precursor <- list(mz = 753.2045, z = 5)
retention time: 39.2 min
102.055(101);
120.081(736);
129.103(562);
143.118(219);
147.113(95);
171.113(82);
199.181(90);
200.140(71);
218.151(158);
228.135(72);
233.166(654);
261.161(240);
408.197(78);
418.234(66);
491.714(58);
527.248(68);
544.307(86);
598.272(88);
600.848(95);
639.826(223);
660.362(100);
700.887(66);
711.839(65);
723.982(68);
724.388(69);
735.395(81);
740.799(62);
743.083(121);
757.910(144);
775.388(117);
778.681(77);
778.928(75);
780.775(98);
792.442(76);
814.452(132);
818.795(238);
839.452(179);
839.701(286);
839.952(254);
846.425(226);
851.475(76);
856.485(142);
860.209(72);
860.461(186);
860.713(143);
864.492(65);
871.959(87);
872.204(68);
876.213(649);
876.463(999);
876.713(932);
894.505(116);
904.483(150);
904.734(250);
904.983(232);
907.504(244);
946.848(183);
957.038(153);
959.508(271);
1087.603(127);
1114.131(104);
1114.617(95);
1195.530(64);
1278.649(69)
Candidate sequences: {"FLM(+15.99)DESKDVNINIGEKVSVLNAEIKLADIEAEAK": "99%"}
Bonds covered: 22 of 33; Organism: Methanococcus maripaludis; Neutral mass: 3760.986 Da
Marked peaks: 102.055 imm E, 120.081 imm F, 129.103 y1-H2O, 143.118 int. IG-CO, 147.113 y1, 171.113 int. IG, 200.140 y2-H2O, 218.151 y2, 228.135 int. NI, 233.166 a2, 261.161 b2, 408.197 b3, 418.234 y4, 491.714 b8 2+, 544.307 y10 2+, 598.272 b10 2+, 600.848 y11 2+, 660.362 y6, 700.887 y13 2+, 711.839 b12 2+, 743.083 y21 3+, 757.910 y14 2+, 775.388 y7, 780.775 y22 3+, 814.452 y15 2+, 818.795 y23 3+, 846.425 y8, 856.485 y24 3+, 894.505 y25 3+, 907.504 y17 2+, 957.038 y18 2+, 959.508 y9, 1087.603 y10, 1195.530 b10

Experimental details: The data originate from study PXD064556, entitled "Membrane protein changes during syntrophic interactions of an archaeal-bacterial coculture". The study covers Nitratidesulfovibrio vulgaris str. Hildenborough and Methanococcus maripaludis S2. Experimental condition: material: whole cells; medium: CCMA medium, anaerobic, 37 °C; time: stationary phase. Enzyme: trypsin. Acquisition details: instrument Orbitrap Exploris 480, fragmentation HCD.